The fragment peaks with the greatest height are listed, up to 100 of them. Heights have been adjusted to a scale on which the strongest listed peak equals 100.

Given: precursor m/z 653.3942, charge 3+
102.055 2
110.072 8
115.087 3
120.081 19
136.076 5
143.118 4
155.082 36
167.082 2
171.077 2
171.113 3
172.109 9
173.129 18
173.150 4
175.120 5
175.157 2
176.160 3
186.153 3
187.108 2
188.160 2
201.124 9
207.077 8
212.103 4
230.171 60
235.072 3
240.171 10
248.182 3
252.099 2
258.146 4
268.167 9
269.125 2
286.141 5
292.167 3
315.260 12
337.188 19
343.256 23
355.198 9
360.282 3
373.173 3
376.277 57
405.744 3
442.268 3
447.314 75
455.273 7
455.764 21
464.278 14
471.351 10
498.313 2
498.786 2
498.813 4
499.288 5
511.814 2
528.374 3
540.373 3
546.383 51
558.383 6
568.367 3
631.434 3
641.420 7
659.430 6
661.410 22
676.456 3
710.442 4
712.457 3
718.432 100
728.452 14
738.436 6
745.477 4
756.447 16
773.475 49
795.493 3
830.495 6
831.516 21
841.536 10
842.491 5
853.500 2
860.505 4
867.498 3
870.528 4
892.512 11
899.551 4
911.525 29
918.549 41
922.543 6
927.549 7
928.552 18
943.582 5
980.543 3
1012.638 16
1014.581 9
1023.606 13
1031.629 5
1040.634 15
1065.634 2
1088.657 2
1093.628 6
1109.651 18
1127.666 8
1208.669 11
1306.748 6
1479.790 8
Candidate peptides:
- IK[TMT6plex]STNPGISIGDVAK[TMT6plex] (confident)
Modifications: a TMT 6/10/11-plex tag on K2 and a TMT 6/10/11-plex tag on K15; Precursor mass error: -0.3 ppm; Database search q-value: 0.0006; Protein's organism: Homo sapiens
Peaks accounted for:
| m/z | ion |
|---|---|
| 376.277 | y1 |
| 447.314 | y2 |
| 546.383 | y3 |
| 661.410 | y4 |
| 718.432 | y5 |
| 831.516 | y6 |
| 918.549 | y7 |
| 1031.629 | y8 |
| 1088.657 | y9 |
| 471.351 | b2 |
| 558.383 | b3 |
| 659.430 | b4 |
| 773.475 | b5 |
| 870.528 | b6 |
| 927.549 | b7 |
| 464.278 | b7++ |
| 1040.634 | b8 |
| 1127.666 | b9 |
| 528.374 | y3-H2O |
| 540.373 | b3-H2O |
| 641.420 | b4-H2O |
| 853.500 | b6-NH3 |
| 455.273 | b7-H2O++ |
| 455.764 | b7-NH3++ |
| 1023.606 | b8-NH3 |
| 511.814 | b8-H2O++ |
| 1109.651 | b9-H2O |
| 631.434 | a4 |
| 745.477 | a5 |
| 899.551 | a7 |
| 1012.638 | a8 |
| 143.118 | internal GI-CO |
| 155.082 | internal PG |
| 171.113 | internal GI |
| 173.129 | internal IS-CO |
| 201.124 | internal IS |
| 212.103 | internal NP |
| 258.146 | internal GIS |
| 268.167 | internal PGI |
| 269.125 | internal NPG |
| 286.141 | internal IGD |
| 355.198 | internal PGIS |
| 373.173 | internal SIGD |
| 230.171 | cleaved tag |

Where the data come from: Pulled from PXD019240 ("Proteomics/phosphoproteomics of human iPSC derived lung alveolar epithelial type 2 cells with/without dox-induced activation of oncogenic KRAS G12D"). The sample was prepared from Homo sapiens. The sample: strain: iPSC line with NKX2-1 GFP and SFTPC tdTomato reporters; material: iPSC-derived alveolar epithelial type 2 cells; genotype: doxycycline-inducible KRAS G12D in AAVS1; extract: whole proteome; tmt mix: doxycycline vs vehicle. Proteins were digested with trypsin. The experiment used Q Exactive HF-X as its mass spectrometer. These are deconvoluted peaks, so an ion of higher charge, the precursor included, can appear at its 1+ m/z.